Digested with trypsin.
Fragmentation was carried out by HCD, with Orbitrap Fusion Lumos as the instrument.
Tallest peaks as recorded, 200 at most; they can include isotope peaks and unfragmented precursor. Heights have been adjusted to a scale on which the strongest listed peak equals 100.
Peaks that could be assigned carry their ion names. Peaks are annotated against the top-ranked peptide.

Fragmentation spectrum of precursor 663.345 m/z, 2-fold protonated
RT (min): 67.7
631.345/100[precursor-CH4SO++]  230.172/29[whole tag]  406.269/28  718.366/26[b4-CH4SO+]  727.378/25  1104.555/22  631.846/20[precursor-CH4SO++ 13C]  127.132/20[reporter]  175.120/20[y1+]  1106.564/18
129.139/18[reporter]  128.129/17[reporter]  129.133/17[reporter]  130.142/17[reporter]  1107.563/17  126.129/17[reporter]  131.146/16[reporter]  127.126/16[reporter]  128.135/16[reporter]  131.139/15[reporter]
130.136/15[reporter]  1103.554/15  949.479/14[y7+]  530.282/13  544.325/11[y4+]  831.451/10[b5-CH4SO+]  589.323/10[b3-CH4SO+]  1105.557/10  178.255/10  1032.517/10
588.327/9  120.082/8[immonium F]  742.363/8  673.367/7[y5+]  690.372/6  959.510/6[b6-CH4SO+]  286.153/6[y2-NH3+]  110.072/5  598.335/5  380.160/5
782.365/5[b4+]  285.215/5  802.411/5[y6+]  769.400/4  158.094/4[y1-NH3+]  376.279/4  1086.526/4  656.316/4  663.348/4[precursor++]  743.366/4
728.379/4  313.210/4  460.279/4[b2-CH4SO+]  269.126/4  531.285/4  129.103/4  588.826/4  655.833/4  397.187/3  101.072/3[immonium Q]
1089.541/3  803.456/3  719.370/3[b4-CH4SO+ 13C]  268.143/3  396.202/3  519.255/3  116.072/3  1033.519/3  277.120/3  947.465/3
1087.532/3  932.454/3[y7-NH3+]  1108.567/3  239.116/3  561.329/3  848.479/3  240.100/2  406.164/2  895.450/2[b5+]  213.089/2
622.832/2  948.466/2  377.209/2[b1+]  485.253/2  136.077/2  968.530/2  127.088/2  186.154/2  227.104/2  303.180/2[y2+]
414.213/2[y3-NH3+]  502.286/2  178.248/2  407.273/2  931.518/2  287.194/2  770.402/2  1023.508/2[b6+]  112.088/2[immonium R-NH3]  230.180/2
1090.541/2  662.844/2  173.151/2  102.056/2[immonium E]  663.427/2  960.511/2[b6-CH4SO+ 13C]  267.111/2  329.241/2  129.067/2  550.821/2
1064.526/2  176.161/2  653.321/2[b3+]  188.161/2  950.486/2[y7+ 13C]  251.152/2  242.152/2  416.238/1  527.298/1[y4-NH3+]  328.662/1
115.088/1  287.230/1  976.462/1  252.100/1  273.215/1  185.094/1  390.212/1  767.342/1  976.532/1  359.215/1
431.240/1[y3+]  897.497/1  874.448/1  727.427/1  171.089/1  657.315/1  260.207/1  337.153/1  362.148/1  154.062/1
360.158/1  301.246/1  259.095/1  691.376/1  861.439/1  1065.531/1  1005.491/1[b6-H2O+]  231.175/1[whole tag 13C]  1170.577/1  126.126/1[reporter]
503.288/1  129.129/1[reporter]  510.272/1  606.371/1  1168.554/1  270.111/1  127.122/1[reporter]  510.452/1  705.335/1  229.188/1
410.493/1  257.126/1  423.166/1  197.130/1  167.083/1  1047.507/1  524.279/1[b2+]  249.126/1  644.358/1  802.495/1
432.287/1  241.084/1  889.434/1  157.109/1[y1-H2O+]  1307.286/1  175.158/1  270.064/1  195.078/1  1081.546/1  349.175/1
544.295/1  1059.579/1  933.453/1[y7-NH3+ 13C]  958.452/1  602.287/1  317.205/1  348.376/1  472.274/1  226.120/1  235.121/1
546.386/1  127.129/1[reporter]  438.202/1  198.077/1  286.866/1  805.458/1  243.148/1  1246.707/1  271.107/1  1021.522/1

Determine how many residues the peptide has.
Residue count: 8.

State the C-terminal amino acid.
R (arginine).

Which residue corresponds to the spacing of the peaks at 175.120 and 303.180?
That is a gap of 128.060, so it matches glutamine (Q) (residue mass 128.059).

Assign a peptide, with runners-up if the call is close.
{"(+229.16)-M(+15.99)FEELQQR": "99%"}